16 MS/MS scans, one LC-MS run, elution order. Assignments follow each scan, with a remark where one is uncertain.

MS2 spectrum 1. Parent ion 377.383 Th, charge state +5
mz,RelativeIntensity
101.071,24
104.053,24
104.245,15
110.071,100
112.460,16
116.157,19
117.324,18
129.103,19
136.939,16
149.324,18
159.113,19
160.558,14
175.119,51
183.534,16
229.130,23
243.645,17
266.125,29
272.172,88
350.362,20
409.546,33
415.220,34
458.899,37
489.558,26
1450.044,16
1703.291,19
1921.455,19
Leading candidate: unassigned

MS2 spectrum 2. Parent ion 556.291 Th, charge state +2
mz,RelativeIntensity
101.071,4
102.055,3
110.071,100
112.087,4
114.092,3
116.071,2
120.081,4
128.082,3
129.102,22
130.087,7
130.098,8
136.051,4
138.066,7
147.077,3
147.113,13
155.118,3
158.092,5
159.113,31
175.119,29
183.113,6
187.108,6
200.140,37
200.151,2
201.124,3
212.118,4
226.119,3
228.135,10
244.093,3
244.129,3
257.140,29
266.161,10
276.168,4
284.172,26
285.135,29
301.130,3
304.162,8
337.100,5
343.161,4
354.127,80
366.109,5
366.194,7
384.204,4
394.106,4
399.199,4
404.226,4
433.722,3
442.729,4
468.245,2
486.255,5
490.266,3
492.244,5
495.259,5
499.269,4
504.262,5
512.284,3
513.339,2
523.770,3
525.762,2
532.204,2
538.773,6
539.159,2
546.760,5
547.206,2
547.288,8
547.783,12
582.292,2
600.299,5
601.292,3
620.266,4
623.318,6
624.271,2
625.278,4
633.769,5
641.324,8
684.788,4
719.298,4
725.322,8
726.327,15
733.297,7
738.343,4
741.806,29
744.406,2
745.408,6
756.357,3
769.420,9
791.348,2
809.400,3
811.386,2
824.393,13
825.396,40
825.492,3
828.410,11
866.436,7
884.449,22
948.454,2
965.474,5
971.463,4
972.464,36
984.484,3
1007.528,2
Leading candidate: NLDK[Acetyl]SIDHK
Certainty: very likely, 95%
Formula: C47H78N14O17
Calculated mass: 1110.5669 Da
Marked peaks:
110.071: Imm-H
129.102: y(1)-18
130.087: y(1)-17
147.113: y(1)
200.140: a(2)
228.135: b(2)
257.140: b(4)^2+
266.161: y(2)-18
284.172: y(2)
343.161: b(3)
399.199: y(3)
433.722: y(7)-18^2+
442.729: y(7)^2+
486.255: int. LDK[Acetyl]S
490.266: y(8)-18^2+
495.259: b(4)-18
499.269: y(8)^2+
512.284: y(4)
547.288: prec-18^2+
547.783: prec-17^2+
582.292: b(5)-18
600.299: b(5)
769.420: y(6)
811.386: b(7)-17
828.410: b(7)
866.436: y(7)-18
884.449: y(7)
965.474: b(8)

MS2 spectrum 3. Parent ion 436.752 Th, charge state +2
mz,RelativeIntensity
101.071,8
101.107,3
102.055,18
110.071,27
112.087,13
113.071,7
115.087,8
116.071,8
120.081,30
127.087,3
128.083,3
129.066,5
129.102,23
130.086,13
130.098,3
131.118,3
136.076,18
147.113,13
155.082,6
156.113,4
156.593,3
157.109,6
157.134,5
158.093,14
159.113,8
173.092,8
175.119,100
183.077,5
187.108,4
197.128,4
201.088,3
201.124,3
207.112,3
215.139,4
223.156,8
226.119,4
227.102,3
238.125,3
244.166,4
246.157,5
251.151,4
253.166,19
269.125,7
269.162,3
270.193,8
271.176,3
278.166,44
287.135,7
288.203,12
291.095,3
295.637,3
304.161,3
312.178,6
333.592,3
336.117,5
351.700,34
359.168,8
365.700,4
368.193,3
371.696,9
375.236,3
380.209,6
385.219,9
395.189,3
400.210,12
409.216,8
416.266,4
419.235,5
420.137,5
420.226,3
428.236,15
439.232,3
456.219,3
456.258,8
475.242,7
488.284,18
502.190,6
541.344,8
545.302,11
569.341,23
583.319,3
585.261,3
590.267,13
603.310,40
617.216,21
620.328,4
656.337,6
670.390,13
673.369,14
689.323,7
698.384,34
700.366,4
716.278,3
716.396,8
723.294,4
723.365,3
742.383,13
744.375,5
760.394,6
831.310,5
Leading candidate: RLDALER
Certainty: toss-up, 45%
Other possibilities: RIDALER [toss-up, 45%]
Mass alone cannot separate the I and L versions.
Marked peaks, taking the likeliest candidate:
102.055: Imm-E
112.087: Imm-R-17
157.109: y(1)-18
158.093: y(1)-17
175.119: y(1)
253.166: b(2)-17
270.193: b(2)
287.135: y(2)-17
304.161: y(2)
368.193: b(3)-17
385.219: b(3)
428.236: prec-17^2+
439.232: b(4)-17
456.258: b(4)
488.284: y(4)
541.344: a(5)
569.341: b(5)
603.310: y(5)
670.390: a(6)
698.384: b(6)
716.396: y(6)

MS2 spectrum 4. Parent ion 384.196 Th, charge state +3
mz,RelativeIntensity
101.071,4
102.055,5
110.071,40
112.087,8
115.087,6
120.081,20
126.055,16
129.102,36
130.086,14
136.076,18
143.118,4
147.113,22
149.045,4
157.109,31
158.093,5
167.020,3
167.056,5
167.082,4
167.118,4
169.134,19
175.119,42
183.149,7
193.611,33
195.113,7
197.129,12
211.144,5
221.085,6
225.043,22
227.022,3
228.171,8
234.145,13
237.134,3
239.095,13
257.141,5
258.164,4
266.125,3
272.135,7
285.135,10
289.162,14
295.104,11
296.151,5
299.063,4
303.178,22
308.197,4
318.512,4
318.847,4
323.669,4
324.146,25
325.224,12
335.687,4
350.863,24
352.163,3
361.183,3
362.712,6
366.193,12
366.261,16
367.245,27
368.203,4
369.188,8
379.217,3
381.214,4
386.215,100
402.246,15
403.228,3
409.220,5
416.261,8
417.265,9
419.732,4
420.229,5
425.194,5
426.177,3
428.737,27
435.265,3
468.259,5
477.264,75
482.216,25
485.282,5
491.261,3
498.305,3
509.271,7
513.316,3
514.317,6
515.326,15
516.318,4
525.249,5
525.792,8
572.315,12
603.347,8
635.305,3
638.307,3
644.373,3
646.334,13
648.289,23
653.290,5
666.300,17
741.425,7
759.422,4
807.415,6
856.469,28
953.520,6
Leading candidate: unknown

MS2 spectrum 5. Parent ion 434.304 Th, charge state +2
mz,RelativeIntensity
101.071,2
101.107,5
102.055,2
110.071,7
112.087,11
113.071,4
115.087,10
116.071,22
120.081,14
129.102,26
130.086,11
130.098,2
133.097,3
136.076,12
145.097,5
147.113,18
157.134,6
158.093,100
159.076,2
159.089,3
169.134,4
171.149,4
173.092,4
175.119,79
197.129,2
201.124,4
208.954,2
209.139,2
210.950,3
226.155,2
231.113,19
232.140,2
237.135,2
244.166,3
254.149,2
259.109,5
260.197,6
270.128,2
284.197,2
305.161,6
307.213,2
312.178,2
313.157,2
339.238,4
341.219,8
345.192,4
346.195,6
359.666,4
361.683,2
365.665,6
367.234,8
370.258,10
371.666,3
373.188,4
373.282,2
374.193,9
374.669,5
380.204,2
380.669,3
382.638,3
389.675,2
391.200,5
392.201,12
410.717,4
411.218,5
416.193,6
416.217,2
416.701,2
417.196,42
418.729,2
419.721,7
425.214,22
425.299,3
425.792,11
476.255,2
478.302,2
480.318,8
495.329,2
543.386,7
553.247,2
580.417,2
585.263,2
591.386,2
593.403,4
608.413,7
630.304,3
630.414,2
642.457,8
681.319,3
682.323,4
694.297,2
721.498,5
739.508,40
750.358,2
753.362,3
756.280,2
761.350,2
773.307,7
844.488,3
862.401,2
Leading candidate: KPVK[Acetyl]LLK
Certainty: very likely, 90%
Formula: C42H78N10O9
Calculated mass: 866.5953 Da
Marked peaks:
101.107: a(1)
129.102: y(1)-18
130.086: y(1)-17
147.113: y(1)
226.155: b(2)
260.197: y(2)
307.213: b(3)-18
370.258: y(6)^2+
373.282: y(3)
425.299: prec-18^2+
425.792: prec-17^2+
478.302: b(4)-17
495.329: b(4)
543.386: y(4)
580.417: a(5)
591.386: b(5)-17
608.413: b(5)
642.457: y(5)
721.498: b(6)
739.508: y(6)

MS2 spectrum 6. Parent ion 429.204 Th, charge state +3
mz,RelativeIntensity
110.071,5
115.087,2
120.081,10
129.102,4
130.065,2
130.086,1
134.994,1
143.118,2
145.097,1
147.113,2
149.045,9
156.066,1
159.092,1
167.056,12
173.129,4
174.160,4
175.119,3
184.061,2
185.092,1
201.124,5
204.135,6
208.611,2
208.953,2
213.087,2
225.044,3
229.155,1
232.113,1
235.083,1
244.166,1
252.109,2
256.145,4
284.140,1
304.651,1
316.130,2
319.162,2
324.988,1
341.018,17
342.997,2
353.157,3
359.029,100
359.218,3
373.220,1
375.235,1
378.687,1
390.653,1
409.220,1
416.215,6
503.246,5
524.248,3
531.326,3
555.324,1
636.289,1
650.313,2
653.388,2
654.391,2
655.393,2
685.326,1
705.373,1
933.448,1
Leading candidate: TNHPWFGPDSK
Certainty: likely, 70%
Other possibilities: anything else [long shot, 30%]
Marked peaks:
110.071: Imm-H
120.081: Imm-F
129.102: y(1)-18
130.086: y(1)-17
147.113: y(1)
159.092: Imm-W
353.157: b(3)
503.246: y(5)
636.289: b(5)
650.313: y(6)
933.448: y(8)

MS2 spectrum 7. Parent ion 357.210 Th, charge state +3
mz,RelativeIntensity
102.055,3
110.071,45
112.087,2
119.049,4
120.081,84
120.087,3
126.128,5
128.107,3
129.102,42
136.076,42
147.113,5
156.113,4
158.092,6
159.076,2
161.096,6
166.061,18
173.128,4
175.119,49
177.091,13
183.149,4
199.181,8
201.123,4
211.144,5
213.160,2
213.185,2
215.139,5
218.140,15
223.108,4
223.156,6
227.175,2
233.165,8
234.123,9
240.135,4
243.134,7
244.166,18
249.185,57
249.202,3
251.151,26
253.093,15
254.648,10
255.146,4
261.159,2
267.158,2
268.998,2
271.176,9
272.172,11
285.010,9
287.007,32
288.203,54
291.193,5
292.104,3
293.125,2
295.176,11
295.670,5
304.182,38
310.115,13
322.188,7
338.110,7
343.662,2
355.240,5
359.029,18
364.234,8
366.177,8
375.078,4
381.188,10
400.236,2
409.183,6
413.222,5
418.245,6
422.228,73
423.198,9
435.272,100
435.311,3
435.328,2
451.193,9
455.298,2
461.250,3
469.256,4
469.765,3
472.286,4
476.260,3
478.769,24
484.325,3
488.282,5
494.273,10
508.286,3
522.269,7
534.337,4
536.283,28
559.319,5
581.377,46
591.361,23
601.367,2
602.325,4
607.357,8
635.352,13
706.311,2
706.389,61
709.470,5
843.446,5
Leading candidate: LLHALMFPK
Certainty: likely, 70%
Other possibilities: anything else [long shot, 30%]
Marked peaks:
110.071: Imm-H
120.081: Imm-F
129.102: y(1)-18
147.113: y(1)
199.181: a(2)
218.140: b(4)^2+
227.175: b(2)
244.166: y(2)
322.188: int. LHA
364.234: b(3)
422.228: y(7)^2+
435.272: b(4)
478.769: y(8)^2+
522.269: y(4)
635.352: y(5)
706.389: y(6)
843.446: y(7)

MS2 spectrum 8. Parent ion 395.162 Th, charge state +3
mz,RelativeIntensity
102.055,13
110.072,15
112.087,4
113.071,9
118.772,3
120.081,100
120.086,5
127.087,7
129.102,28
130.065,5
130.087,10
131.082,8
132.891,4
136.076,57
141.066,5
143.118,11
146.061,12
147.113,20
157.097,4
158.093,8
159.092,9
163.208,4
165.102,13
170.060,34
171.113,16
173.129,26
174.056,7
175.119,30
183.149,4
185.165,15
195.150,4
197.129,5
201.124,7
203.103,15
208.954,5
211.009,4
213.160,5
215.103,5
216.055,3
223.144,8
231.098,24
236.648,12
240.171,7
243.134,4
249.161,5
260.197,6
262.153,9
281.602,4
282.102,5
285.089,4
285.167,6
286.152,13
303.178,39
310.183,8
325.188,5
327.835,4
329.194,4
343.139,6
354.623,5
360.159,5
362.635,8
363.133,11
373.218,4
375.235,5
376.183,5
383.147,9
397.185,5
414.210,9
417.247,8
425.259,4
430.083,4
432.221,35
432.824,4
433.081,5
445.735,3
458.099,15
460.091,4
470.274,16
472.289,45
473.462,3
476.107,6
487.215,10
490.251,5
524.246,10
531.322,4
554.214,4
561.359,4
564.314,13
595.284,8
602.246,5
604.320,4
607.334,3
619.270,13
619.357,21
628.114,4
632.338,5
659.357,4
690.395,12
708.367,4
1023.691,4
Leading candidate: unknown

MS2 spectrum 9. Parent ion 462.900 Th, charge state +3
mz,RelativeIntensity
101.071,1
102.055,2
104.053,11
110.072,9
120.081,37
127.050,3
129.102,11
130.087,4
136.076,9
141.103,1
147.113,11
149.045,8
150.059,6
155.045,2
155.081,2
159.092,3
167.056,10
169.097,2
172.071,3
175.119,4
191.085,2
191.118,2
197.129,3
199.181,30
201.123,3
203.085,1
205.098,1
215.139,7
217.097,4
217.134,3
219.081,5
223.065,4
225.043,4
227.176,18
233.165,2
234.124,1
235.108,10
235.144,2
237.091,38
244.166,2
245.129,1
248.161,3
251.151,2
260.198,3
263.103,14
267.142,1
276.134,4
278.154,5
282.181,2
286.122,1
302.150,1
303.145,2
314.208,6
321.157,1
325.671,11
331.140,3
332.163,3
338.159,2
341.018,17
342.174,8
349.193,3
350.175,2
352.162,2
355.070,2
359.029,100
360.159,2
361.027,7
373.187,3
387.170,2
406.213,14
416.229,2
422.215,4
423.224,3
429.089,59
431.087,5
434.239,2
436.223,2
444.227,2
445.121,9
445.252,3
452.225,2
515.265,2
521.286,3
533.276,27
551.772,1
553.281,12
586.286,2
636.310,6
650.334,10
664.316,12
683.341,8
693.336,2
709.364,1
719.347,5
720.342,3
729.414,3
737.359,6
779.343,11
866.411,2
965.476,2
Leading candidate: GHINVDTPFGAMK
Certainty: near certain, 99%
Formula: C61H95N17O18S
Calculated mass: 1385.6762 Da
Marked peaks:
104.053: Imm-M
110.072: Imm-H
120.081: Imm-F
129.102: y(1)-18
130.087: y(1)-17
147.113: y(1)
276.134: int. FGA
278.154: y(2)
302.150: int. PFG
325.671: y(6)^2+
332.163: y(3)-17
349.193: y(3)
373.187: int. PFGA
406.213: y(4)
422.215: b(4)
521.286: b(5)
553.281: y(5)
636.310: b(6)
650.334: y(6)
709.364: a(7)
719.347: b(7)-18
737.359: b(7)
866.411: y(8)
965.476: y(9)

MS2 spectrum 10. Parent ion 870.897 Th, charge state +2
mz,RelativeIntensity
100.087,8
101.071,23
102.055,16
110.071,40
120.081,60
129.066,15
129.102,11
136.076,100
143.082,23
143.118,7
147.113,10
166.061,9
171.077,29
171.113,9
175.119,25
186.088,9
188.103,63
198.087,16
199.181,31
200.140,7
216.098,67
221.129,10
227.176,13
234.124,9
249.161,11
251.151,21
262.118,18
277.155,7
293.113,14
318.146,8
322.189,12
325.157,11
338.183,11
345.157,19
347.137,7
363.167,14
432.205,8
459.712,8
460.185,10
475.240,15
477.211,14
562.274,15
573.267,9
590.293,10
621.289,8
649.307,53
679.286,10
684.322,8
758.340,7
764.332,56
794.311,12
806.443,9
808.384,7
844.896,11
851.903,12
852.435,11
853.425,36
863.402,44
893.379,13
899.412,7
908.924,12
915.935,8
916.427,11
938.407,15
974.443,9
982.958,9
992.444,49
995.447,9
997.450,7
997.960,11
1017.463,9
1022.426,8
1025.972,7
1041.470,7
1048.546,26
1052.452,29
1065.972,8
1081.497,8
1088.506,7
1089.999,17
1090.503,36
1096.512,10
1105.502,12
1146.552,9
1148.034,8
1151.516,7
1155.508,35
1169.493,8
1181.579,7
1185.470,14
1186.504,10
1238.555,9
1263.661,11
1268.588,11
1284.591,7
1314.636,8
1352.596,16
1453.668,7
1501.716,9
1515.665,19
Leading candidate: no peptide assigned

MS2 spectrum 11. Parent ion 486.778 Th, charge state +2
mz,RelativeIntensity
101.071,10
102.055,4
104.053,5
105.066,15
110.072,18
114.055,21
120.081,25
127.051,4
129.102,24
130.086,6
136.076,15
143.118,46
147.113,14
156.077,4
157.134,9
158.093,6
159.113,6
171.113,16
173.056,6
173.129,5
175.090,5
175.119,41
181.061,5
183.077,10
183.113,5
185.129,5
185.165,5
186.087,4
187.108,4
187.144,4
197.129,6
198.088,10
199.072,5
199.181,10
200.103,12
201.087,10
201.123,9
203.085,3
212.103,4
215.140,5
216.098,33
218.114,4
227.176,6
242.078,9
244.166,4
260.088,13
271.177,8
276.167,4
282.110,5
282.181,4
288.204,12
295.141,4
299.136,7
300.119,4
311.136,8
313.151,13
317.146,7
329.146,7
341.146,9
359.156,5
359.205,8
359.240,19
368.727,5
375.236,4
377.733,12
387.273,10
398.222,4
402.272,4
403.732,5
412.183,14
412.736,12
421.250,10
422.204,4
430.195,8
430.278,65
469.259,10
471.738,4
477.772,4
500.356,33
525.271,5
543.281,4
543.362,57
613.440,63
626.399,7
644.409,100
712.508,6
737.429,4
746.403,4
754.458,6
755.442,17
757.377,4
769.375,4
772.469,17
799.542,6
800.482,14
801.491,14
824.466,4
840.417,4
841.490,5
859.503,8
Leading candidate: EAASALAALR
Certainty: very likely, 95%
Formula: C41H73N13O14
Calculated mass: 971.5400 Da
Marked peaks:
102.055: a(1)
158.093: y(1)-17
175.119: y(1)
183.077: b(2)-18
201.087: b(2)
271.177: y(2)-17
288.204: y(2)
341.146: b(4)-18
359.156: b(4)
359.240: y(3)
377.733: y(8)-18^2+
412.183: b(5)-18
430.195: b(5)
430.278: y(4)
477.772: prec-18^2+
525.271: b(6)-18
543.281: b(6)
543.362: y(5)
754.458: y(8)-18
755.442: y(8)-17
772.469: y(8)

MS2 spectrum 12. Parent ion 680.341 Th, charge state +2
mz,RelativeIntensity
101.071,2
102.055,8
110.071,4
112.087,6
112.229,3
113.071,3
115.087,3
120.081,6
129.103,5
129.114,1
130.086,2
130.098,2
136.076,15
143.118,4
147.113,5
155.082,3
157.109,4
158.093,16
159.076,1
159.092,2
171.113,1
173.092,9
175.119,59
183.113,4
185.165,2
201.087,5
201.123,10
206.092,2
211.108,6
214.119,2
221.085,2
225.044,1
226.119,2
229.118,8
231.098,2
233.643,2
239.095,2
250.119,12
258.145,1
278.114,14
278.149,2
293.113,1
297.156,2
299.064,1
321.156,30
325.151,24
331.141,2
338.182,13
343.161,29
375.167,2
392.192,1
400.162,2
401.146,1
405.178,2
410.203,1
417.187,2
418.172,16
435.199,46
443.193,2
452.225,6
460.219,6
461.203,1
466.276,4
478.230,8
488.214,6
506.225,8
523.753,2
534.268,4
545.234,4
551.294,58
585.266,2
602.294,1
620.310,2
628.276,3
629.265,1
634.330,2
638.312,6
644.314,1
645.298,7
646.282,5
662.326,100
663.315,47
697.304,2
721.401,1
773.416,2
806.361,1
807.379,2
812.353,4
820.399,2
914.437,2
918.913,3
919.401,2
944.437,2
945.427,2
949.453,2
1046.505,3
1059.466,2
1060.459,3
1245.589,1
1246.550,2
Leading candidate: no reliable match

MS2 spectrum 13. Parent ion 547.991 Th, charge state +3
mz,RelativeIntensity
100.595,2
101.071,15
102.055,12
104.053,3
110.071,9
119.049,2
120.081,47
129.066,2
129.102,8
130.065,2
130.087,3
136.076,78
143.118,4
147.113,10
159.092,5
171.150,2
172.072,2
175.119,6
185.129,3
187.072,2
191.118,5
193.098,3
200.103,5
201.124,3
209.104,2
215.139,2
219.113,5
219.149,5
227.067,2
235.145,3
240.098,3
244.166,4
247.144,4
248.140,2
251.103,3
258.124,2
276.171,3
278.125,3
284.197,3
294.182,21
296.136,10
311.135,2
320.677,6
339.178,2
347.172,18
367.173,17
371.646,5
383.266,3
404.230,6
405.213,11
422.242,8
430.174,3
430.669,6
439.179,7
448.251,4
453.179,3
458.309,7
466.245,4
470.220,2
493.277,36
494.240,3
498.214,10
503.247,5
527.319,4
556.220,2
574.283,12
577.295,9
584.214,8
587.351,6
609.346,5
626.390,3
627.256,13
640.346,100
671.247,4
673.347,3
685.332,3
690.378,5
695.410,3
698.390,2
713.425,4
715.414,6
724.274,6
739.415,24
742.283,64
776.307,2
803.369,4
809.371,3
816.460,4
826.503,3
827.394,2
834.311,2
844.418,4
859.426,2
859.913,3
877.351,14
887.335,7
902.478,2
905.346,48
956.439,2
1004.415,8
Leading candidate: KGELVVSITQEGLLR
Certainty: long shot, 35%
Other possibilities: KGELVVSLTQEAVLR [long shot, 30%]; anything else [long shot, 35%]
The evidence is split between these peptides.
Marked peaks, taking the likeliest candidate:
101.071: Imm-Q
102.055: Imm-E
175.119: y(1)
294.182: y(5)^2+
458.309: y(4)
527.319: b(5)
587.351: y(5)
626.390: b(6)
695.410: b(7)-18
698.390: y(6)-17
713.425: b(7)
715.414: y(6)
816.460: y(7)
826.503: b(8)

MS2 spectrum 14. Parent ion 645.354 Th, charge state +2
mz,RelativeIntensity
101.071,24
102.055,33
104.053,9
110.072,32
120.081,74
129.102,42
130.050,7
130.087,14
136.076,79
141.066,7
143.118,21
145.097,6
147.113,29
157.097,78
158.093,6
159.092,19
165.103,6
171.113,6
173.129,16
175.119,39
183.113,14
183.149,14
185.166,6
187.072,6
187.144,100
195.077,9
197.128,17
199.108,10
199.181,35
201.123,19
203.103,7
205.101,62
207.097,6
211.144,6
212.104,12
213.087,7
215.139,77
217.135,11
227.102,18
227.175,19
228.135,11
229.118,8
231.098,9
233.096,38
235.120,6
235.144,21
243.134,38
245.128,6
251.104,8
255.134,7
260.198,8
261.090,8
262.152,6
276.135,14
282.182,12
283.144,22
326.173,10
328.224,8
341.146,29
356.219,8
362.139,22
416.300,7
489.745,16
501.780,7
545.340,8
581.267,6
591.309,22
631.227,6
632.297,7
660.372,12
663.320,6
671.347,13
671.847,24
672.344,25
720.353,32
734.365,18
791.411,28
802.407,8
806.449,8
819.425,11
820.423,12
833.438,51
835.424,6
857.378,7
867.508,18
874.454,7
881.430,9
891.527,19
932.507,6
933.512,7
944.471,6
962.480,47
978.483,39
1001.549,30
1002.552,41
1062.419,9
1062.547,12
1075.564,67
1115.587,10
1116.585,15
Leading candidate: TIIELESELSR
Certainty: very likely, 95%
Formula: C55H96N14O21
Calculated mass: 1288.6874 Da
Marked peaks:
102.055: Imm-E
158.093: y(1)-17
175.119: y(1)
187.144: a(2)
197.128: b(2)-18
215.139: b(2)
245.128: y(2)-17
262.152: y(2)
328.224: b(3)
356.219: int. IIE
591.309: y(5)
720.353: y(6)
833.438: y(7)
944.471: y(8)-18
962.480: y(8)
1075.564: y(9)
1115.587: b(10)

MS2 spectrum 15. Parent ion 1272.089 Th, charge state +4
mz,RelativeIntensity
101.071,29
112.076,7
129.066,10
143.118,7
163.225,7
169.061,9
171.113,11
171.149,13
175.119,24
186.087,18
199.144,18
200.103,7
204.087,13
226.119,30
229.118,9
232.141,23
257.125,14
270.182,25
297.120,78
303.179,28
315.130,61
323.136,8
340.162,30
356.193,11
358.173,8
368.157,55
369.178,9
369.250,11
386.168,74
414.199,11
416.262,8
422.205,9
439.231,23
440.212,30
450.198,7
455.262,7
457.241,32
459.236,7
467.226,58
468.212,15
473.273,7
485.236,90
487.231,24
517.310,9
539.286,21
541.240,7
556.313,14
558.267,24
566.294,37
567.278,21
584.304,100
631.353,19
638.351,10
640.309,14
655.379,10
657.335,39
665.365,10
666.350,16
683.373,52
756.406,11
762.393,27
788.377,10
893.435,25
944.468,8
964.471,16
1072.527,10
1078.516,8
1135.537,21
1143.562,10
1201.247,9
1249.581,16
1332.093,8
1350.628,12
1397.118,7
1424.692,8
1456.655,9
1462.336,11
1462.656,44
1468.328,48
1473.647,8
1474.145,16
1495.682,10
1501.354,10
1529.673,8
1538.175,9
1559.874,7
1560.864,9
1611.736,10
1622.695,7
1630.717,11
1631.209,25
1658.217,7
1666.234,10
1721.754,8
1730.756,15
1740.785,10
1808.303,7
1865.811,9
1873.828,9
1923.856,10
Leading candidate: no confident match

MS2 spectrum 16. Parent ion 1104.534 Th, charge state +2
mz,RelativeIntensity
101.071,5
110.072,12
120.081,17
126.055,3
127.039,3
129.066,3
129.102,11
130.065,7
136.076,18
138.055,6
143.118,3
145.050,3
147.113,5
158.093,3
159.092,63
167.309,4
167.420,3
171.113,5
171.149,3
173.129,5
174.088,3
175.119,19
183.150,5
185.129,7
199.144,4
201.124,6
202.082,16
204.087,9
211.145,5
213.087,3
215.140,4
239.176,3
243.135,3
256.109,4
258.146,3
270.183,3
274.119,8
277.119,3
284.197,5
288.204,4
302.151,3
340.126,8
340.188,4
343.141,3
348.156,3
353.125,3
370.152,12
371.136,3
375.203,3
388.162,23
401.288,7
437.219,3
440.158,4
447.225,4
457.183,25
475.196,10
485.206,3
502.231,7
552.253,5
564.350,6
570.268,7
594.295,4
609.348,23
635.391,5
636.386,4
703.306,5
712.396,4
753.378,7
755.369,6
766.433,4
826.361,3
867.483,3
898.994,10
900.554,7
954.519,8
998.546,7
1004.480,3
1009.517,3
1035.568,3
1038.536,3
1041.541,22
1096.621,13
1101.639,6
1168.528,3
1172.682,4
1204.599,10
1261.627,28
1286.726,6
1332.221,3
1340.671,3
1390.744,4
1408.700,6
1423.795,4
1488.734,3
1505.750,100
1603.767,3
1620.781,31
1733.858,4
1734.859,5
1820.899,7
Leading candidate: NSWSIDPFGYSATM[Oxidation]AYLLR
Certainty: very likely, 90%
Formula: C101H146N24O30S
Calculated mass: 2207.0357 Da
Marked peaks:
120.081: Imm-F
136.076: Imm-Y
158.093: y(1)-17
159.092: Imm-W
173.129: int. SI-28
174.088: a(2)
175.119: y(1)
201.124: int. SI
202.082: b(2)
213.087: int. DP
256.109: int. SW-18
274.119: int. SW
288.204: y(2)
302.151: int. PFG
370.152: b(3)-18
371.136: b(3)-17
388.162: b(3)
401.288: y(3)
457.183: b(4)-18
475.196: b(4)
502.231: int. WSID
564.350: y(4)
570.268: b(5)-18
594.295: y(10)-17^2+
635.391: y(5)
703.306: b(6)
753.378: y(13)^2+
954.519: y(8)
1041.541: y(9)
1204.599: y(10)
1261.627: y(11)
1408.700: y(12)
1488.734: y(13)-17
1505.750: y(13)
1620.781: y(14)
1733.858: y(15)
1734.859: y(15) iso1
1820.899: y(16)

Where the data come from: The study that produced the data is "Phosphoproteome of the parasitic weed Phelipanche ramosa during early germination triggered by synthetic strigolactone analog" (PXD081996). Phenol protein extraction with phosphatase inhibitors, SP3 trypsin digestion, TiO2 phosphopeptide enrichment; nanoLC (PepMap Neo C18, 120 min gradient) on Orbitrap Exploris 240, data-dependent HCD, label-free. The sample: organism: Phelipanche ramosa; material: seeds. The protein sample was treated with trypsin for digestion. MS instrument: Orbitrap Exploris 240 | fragmentation: HCD.